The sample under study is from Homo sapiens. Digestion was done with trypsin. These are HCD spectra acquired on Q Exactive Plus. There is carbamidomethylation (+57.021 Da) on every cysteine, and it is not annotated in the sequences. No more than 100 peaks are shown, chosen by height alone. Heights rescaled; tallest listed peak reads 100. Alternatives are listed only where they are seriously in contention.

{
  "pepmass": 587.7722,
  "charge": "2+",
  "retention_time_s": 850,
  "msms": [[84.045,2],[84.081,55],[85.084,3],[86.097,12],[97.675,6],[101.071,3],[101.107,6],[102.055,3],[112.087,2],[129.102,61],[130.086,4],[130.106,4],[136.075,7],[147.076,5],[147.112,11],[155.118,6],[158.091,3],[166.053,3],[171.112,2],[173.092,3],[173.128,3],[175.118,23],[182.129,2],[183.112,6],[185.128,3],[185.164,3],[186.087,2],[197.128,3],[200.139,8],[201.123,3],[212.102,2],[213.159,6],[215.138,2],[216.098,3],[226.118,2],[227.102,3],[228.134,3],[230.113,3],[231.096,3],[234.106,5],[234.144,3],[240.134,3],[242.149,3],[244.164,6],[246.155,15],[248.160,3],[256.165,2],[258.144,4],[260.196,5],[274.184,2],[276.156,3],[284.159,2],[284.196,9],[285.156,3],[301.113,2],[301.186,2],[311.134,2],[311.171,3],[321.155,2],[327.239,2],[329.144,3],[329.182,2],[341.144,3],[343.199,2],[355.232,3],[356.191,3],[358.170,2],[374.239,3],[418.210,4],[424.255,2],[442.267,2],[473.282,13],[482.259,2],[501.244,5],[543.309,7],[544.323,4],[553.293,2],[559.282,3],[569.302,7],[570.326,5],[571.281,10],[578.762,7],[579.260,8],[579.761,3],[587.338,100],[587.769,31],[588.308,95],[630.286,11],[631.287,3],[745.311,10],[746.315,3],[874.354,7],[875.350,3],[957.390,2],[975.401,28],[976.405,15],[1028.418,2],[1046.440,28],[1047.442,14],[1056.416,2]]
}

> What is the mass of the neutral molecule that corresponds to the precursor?
The expression (m/z − 1.00728) × 2 evaluates to 1173.530 Da.

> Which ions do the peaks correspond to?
[(175.12, "y(1) +R"), (501.24, "y(3) +YY"), (630.29, "y(4) +E"), (745.31, "y(5) +D"), (874.35, "y(6) +E"), (975.40, "y(7) +T"), (1046.44, "y(8) +A"), (200.14, "b(2) +KA"), (301.19, "b(3) +T"), (158.09, "y(1)-NH3"), (321.16, "y(2)-NH3"), (957.39, "y(7)-H2O"), (182.13, "b(2)-H2O"), (183.11, "b(2)-NH3"), (284.16, "b(3)-NH3"), (101.11, "a(1)"), (578.76, "precursor-H2O++"), (579.26, "precursor-NH3++"), (587.77, "precursor++"), (84.05, "imm E-H2O"), (84.08, "imm K-NH3"), (102.06, "imm E"), (112.09, "imm R-NH3"), (136.08, "imm Y"), (85.08, "imm K-NH3 13C"), (579.76, "precursor-NH3++ 13C"), (631.29, "y(4) 13C"), (746.32, "y(5) 13C"), (875.35, "y(6) 13C"), (976.41, "y(7) 13C"), (1047.44, "y(8) 13C")]

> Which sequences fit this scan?
KATEDEYYR - 99%

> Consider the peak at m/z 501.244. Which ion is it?
It is y(3) at m/z 501.244: the last 3 residues (YYR), charge 1+.